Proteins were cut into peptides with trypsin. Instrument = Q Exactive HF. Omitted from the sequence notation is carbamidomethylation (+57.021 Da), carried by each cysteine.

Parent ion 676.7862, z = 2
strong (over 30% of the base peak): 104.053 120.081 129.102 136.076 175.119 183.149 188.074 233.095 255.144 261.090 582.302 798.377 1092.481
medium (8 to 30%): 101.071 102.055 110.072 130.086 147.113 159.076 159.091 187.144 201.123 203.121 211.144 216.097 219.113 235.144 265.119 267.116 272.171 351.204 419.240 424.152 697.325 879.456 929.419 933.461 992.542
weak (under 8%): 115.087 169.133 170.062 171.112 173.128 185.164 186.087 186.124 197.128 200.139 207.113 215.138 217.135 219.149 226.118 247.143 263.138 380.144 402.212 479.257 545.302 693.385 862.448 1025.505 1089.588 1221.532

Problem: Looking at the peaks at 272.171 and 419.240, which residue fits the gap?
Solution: The step is 147.069; phenylalanine (F) has residue mass 147.068 and matches it.

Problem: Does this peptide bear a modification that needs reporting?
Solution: No modifications to list.

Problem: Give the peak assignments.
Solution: y1 +R = 175.12, y2 +P = 272.17, y3 +F = 419.24, y4 +Y = 582.30, y5 +D = 697.33, y6 +T = 798.38, y7 +M = 929.42, y8 +Y = 1092.48, y9 +E = 1221.53, b2 +ME = 261.09, b3 +Y = 424.15, y2-NH3 = 255.14, y3-NH3 = 402.21, a2 = 233.10, internal TDY = 380.14, immonium E = 102.06, immonium M = 104.05, immonium F = 120.08, immonium Y = 136.08

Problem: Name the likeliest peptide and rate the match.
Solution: MEYMTDYFPR (confidence 99%)